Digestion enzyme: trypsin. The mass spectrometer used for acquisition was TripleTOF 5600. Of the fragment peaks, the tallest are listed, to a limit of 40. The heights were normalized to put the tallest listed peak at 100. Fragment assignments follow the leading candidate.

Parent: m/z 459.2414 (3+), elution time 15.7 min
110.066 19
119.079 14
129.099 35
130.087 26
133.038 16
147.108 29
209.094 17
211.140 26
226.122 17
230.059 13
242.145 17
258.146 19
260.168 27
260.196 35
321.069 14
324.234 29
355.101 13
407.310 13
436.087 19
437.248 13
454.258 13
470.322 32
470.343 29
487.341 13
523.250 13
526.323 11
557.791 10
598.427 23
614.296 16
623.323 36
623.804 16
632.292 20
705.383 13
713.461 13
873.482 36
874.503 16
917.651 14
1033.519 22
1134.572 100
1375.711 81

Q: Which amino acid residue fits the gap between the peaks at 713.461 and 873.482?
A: The gap comes to 160.021. The residue that fits is cysteine (C) with carbamidomethylation, residue mass 160.031.

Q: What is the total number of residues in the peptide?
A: It contains 11 residues.

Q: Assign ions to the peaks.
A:
260.20,y(2)
598.43,y(5)
713.46,y(6)
873.48,y(7)
437.25,y(7)^2+
1033.52,y(8)
1134.57,y(9)
242.15,b(2)
130.09,y(1)-17
1375.71,prec

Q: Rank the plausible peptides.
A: LQTC(+57.02)C(+57.02)DKPLLK
Probability: 99%

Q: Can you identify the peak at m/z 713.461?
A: The peak at m/z 713.461 comes from y(6), that is, the last 6 residues (DKPLLK), charge 1+.